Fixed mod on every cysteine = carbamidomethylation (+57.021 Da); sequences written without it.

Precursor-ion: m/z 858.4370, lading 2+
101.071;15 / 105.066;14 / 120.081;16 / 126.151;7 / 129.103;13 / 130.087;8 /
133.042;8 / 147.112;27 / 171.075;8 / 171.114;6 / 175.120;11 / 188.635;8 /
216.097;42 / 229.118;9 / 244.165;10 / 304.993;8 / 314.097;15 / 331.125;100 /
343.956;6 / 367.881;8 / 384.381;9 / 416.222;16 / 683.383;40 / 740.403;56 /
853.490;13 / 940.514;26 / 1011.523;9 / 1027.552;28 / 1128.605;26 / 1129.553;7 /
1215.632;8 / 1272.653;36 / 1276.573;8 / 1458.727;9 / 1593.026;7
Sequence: SQDLGSTSSLGPGISGPR
ID confidence: fairly confident, 90%
Formula: C70H118N22O28 | Theoretical neutral mass: 1714.8486 Da | Precursor error: +6.3 ppm | Explained intensity: 70% | Protein's organism: Homo sapiens | Precursor neutral mass: 1714.859 Da | Order not shown by the fragments: S1-Q2, P12-I14, S15-P17
Ions assigned: 101.071 [Q immonium] | 171.114 [LG internal] | 175.120 [y1+] | 216.097 [b2+] | 229.118 [DL internal] | 314.097 [b3-NH3+] | 331.125 [b3+] | 416.222 [y4+] | 683.383 [y7+] | 740.403 [y8+] | 853.490 [y9+] | 940.514 [y10+] | 1027.552 [y11+] | 1128.605 [y12+] | 1215.632 [y13+] | 1272.653 [y14+]

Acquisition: Sample organism: Homo sapiens. Experimental condition: material: colon tissue; method: LC-MS/MS, Q Exactive HF. Spectra were acquired by HCD fragmentation.